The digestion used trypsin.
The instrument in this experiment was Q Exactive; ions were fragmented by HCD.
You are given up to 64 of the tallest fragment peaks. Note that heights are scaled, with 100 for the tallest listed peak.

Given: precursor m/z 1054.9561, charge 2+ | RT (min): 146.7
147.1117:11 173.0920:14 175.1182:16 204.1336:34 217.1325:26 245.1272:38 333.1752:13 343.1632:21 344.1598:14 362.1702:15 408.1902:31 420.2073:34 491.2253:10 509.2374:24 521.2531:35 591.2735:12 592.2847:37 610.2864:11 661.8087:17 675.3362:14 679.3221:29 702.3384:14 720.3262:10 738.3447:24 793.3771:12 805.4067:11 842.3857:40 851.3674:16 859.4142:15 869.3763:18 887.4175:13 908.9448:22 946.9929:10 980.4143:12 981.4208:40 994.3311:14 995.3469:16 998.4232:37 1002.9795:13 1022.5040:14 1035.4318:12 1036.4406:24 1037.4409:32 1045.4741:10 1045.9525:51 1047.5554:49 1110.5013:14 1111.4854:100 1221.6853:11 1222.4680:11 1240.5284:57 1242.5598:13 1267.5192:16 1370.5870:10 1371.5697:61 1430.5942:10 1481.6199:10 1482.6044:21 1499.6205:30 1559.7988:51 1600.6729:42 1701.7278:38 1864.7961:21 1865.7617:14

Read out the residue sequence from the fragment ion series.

The precursor at m/z 1054.9561 with charge 2+ has a neutral mass of 2107.898 Da.

y ladder, read from the C-terminal end, beginning with water plus a proton (19.018):
y1 147.1117: +128.0939 = K
y2 204.1336: +57.0219 = G
y3 333.1752: +129.0416 = E
y4 420.2073: +87.0321 = S
y5 521.2531: +101.0458 = T
y6 592.2847: +71.0316 = A
y7 679.3221: +87.0374 = S
y8 842.3857: +163.0636 = Y
y? 1111.4854: +269.0997 = a gap, left open
y? 1240.5284: +129.0430 = E
y? 1371.5697: +131.0413 = M
y? 1499.6205: +128.0508 = Q
y? 1600.6729: +101.0524 = T
y? 1701.7278: +101.0549 = T
y? 1864.7961: +163.0683 = Y
From the final y ion to the full peptide (MH+): 244.11 = a gap that could be F + P, or L/I + M

Start at 1.007 (a proton) and follow the b series from the N-terminus:
b2 245.1272: +244.1199 = a gap that could be F + P, or L/I + M
b3 408.1902: +163.0630 = Y
b4 509.2374: +101.0472 = T
b5 610.2864: +101.0490 = T
b6 738.3447: +128.0583 = Q
b7 869.3763: +131.0316 = M
b8 998.4232: +129.0469 = E
b? 1267.5192: +269.0960 = a gap, left open
b? 1430.5942: +163.0750 = Y

Reading, N- to C-terminus: <gap 244.1199>YTTQME<gap 269.0960>YSATSEGK (unresolved stretches are given as masses).

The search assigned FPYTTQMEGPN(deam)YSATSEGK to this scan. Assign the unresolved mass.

The gap of 244.1199 is FP, calculated 244.121.
The gap of 269.0960 is GPN(deam), calculated 269.101.
Calculated mass 2107.904 Da; observed 2107.898 Da.

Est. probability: 0.98
Assigned peaks: 1111.49 (y11+), 1371.57 (y13+), 1240.53 (y12+), 1045.95 (parent-H2O++), 1600.67 (y15+), 842.39 (y8+), 981.42 (y18++), 245.13 (b2+), 1701.73 (y16+), 592.28 (y6+), 998.42 (b8+), 521.25 (y5+), 204.13 (y2+), 420.21 (y4+), 1037.44 (b9-H2O+), 408.19 (b3+), 1499.62 (y14+), 679.32 (y7+), 217.13 (a2+), 738.34 (b6+), 509.24 (b4+), 1482.60 (y14-NH3+), 1864.80 (y17+), 869.38 (b7+), 1267.52 (b11+), 851.37 (y16++), 362.17 (int. PYT), 344.16 (int. PYT-H2O), 173.09 (int. AT), 333.18 (y3+), 591.27 (int. PYTTQ), 980.41 (b8-H2O+), 610.29 (b5+), 147.11 (y1+), 720.33 (b6-H2O+), 491.23 (b4-H2O+), 1430.59 (b12+), 1481.62 (y14-H2O+)